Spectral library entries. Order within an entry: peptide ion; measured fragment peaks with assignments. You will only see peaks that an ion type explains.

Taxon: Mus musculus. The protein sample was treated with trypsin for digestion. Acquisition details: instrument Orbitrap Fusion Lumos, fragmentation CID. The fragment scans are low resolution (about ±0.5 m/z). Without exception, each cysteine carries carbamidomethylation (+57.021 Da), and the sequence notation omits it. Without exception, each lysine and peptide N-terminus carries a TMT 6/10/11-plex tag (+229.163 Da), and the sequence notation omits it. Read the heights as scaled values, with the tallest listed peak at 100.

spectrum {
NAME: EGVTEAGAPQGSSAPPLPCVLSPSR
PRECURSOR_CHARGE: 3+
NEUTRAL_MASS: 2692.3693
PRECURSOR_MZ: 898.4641
m/e	height [%]	annotation
446.17	8	y4
612.08	100	y11++
647.61	6	y12++
648.40	6	b12-H2O++
657.43	15	b12++
727.66	38	b14-H2O++
745.31	4	b5
816.43	5	b6
875.67	13	y17++
881.01	6	b17-H2O++
915.46	17	y8
916.45	13	y8 isotope
944.48	51	b8
1124.81	6	b21++
1125.59	11	y10
1126.57	5	y10 isotope
1169.56	4	b10
1222.62	52	y11
1471.64	27	b14
}
Posterior probability: 0.99

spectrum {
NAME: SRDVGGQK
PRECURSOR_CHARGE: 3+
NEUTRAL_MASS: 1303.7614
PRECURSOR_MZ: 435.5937
m/e	height [%]	annotation
294.71	100	b3++
372.70	11	b5++
376.26	71	y1
377.26	8	y1 isotope
429.84	37	prec-H2O+++
504.27	17	y2
544.27	6	y3-NH3
561.32	23	y3
562.31	6	y3 isotope
571.28	46	b3-NH3
572.24	10	b3-NH3 isotope
618.27	35	y4
619.29	8	y4 isotope
717.38	35	y5
718.35	11	y5 isotope
}
Posterior probability: 0.99

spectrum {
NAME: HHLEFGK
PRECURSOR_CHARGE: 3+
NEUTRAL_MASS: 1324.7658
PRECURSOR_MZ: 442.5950
m/e	height [%]	annotation
252.66	23	b2++
290.65	5	y3++
309.27	36	b3++
364.80	3	b4-H2O++
367.17	16	b1
368.08	2	b1 isotope
373.75	100	b4++
376.17	4	y1
402.83	2	y5-H2O++
411.81	4	y5++
433.31	38	y2
434.30	4	y2 isotope
436.64	11	prec-H2O+++
480.37	7	y6++
504.28	38	b2
505.21	5	b2 isotope
580.34	60	y3
581.30	13	y3 isotope
617.29	6	b3
618.29	2	b3 isotope
691.36	3	y4-H2O
692.26	1	y4-H2O isotope
709.38	35	y4
710.37	10	y4 isotope
746.38	2	b4
822.44	2	y5
}
Posterior probability: 0.99